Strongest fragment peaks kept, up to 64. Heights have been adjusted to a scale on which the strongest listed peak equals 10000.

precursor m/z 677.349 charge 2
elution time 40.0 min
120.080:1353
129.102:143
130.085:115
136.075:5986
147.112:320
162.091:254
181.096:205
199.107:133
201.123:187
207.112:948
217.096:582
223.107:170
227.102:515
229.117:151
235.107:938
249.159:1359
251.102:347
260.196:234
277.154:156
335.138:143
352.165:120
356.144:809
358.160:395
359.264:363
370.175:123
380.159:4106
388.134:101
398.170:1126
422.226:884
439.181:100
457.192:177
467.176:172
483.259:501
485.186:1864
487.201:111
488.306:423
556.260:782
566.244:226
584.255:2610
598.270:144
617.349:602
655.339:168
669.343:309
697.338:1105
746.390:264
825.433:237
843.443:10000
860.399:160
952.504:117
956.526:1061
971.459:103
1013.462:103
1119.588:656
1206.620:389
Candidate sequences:
- FSYIPEEEVIK: very high, 99%
Modified residues: none; Formula: C64H96N12O20; Calculated mass: 1352.6864 Da; Explained intensity: 92%; Bonds covered: 10 of 10; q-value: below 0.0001; Precursor neutral mass: 1352.683 Da
Peaks accounted for: 147.112 is y1, 260.196 is y2, 359.264 is y3, 488.306 is y4, 617.349 is y5, 746.390 is y6, 843.443 is y7, 422.226 is y7++, 956.526 is y8, 1119.588 is y9, 1206.620 is y10, 235.107 is b2, 398.170 is b3, 129.102 is y1-H2O, 130.085 is y1-NH3, 825.433 is y7-H2O, 217.096 is b2-H2O, 380.159 is b3-H2O, 207.112 is a2, 370.175 is a3, 199.107 is PE-CO internal, 201.123 is EV-CO internal, 223.107 is SY-CO internal, 227.102 is PE internal, 229.117 is EV internal, 249.159 is YI-CO internal, 251.102 is SY internal, 277.154 is YI internal, 356.144 is PEE internal, 358.160 is EEV internal, 388.134 is EEE internal, 485.186 is PEEE internal, 487.201 is EEEV internal, 584.255 is PEEEV internal, 697.338 is PEEEVI internal, 120.080 is F immonium, 136.075 is Y immonium

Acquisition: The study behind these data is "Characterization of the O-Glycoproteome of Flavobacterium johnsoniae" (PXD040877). This one is from Flavobacterium johnsoniae UW101. Sample details: strain: UW101; extract: SDS-PAGE gel bands, trypsin digest. Digest: trypsin. The data come from Orbitrap Fusion Lumos.